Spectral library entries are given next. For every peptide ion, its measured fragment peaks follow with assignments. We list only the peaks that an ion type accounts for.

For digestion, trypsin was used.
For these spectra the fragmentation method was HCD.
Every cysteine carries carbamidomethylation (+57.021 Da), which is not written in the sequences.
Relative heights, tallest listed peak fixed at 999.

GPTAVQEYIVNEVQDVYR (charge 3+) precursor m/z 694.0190
  pk 101.071 124 "imm Q"
  pk 102.056 221 "imm E"
  pk 136.076 771 "imm Y"
  pk 175.119 355 "y_1"
  pk 185.165 251 "int IV-CO"
  pk 213.160 154 "int IV"
  pk 214.118 176 "int VN"
  pk 216.098 123 "int NE-CO"
  pk 226.082 139 "int NE-H2O"
  pk 228.134 146 "a_3"
  pk 244.093 400 "int NE"
  pk 321.157 106 "y_2-NH3"
  pk 338.182 223 "y_2"
  pk 343.161 195 "int VNE"
  pk 426.238 153 "b_5"
  pk 437.252 336 "y_3"
  pk 552.279 361 "y_4"
  pk 554.291 103 "b_6"
  pk 663.311 125 "y_5-NH3"
  pk 680.337 999 "y_5"
  pk 683.336 244 "b_7"
  pk 779.404 525 "y_6"
  pk 846.396 327 "b_8"
  pk 908.452 298 "y_7"
  pk 959.485 300 "b_9"
  pk 1005.475 113 "y_8-NH3"
  pk 1022.492 609 "y_8"
  pk 1121.553 206 "y_9"
Assignment confidence: 0.99

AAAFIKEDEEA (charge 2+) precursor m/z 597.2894
  pk 102.056 482 "imm E"
  pk 115.087 625 "a_2"
  pk 120.081 599 "imm F"
  pk 143.082 999 "b_2"
  pk 201.087 439 "y_2-H2O"
  pk 214.119 518 "b_3"
  pk 333.192 204 "a_4"
  pk 361.189 188 "b_4"
  pk 720.301 193 "y_6"
  pk 833.393 229 "y_7"
  pk 975.487 151 "b_9"
  pk 980.467 197 "y_8"
Assignment confidence: 0.99

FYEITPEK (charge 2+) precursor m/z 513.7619
  pk 102.055 52 "imm E"
  pk 120.081 999 "imm F"
  pk 129.103 391 "y_1-H2O"
  pk 130.087 112 "y_1-NH3"
  pk 136.076 684 "imm Y"
  pk 147.113 208 "y_1"
  pk 187.144 49 "int IT-CO"
  pk 215.139 53 "int IT"
  pk 227.103 83 "int PE"
  pk 229.118 69 "y_4-NH3++"
  pk 258.145 46 "y_2-H2O"
  pk 265.118 39 "int YE-CO"
  pk 283.145 390 "a_2"
  pk 293.113 39 "int YE"
  pk 311.139 77 "b_2"
  pk 373.209 405 "y_3"
  pk 474.255 106 "y_4"
  pk 587.346 52 "y_5"
  pk 716.384 161 "y_6"
  pk 879.451 94 "y_7"
Assignment confidence: 0.99

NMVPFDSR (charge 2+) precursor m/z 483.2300
  pk 104.053 158 "imm M"
  pk 120.081 761 "imm F"
  pk 175.119 177 "y_1"
  pk 218.096 626 "a_2"
  pk 246.091 492 "b_2"
  pk 262.151 650 "y_2"
  pk 345.158 305 "b_3"
  pk 621.300 999 "y_5"
  pk 720.366 152 "y_6"
Assignment confidence: 0.95

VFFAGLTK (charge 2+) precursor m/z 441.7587
  pk 120.081 999 "imm F"
  pk 129.103 155 "y_1-H2O"
  pk 130.087 76 "y_1-NH3"
  pk 147.113 155 "y_1"
  pk 187.144 35 "int LT-CO"
  pk 201.123 51 "y_4-NH3++"
  pk 215.139 36 "int LT"
  pk 219.112 32 "int FA"
  pk 219.149 412 "a_2"
  pk 230.150 35 "y_2-H2O"
  pk 247.144 94 "b_2"
  pk 248.161 153 "y_2"
  pk 276.135 116 "int FAG"
  pk 418.267 89 "y_4"
  pk 489.303 141 "y_5"
  pk 636.374 303 "y_6"
  pk 783.439 116 "y_7"
Assignment confidence: 0.99